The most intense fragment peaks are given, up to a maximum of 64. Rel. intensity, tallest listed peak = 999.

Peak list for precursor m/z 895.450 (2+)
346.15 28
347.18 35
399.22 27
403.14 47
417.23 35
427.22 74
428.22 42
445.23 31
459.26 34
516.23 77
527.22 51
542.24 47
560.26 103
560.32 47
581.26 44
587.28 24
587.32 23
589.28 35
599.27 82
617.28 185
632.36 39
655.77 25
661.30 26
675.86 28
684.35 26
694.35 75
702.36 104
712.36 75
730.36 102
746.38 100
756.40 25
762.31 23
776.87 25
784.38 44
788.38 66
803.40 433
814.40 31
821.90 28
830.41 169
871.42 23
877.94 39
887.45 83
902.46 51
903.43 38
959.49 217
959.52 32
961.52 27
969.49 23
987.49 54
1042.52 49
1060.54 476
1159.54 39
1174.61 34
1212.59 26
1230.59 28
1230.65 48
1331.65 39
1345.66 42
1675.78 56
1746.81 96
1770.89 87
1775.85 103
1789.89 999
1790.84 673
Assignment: ITTEDGITGVGDATLNGR (secure)
Modifications: none; Theoretical neutral mass: 1788.8854 Da; Share of listed intensity explained: 64%; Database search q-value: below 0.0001; Protein match: D-mannonate dehydratase CC0532 (CC_0532, Q9AAR4); Residues: 23-40
Annotation:
y4+: 459.26
y5+ +T: 560.32
y7+ +DA: 746.38
y8+ +G: 803.40
y9+ +V: 902.46
y10+ +G: 959.49
y11+ +T: 1060.54
y12++ +I: 587.32
y13+ +G: 1230.65
y14+ +D: 1345.66
y16++ +TE: 788.38
b4+: 445.23
b5+ +D: 560.26
b6+ +G: 617.28
b7+ +I: 730.36
b10+ +TGV: 987.49
b12+ +GD: 1159.54
b13+ +A: 1230.59
b14+ +T: 1331.65
y11-H2O+: 1042.52
y17-NH3++: 830.41
b4-H2O+: 427.22
b5-H2O+: 542.24
b6-H2O+: 599.27
b7-H2O+: 712.36
b10-H2O+: 969.49
b13-H2O+: 1212.59
a4+: 417.23
a6+: 589.28
precursor+: 1789.89
int. TEDG: 403.14

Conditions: Origin (species): Caulobacter vibrioides NA1000. The sample: strain: NA1000; medium: PYE. Digestion of the proteins employed trypsin. Spectrometer: timsTOF Pro.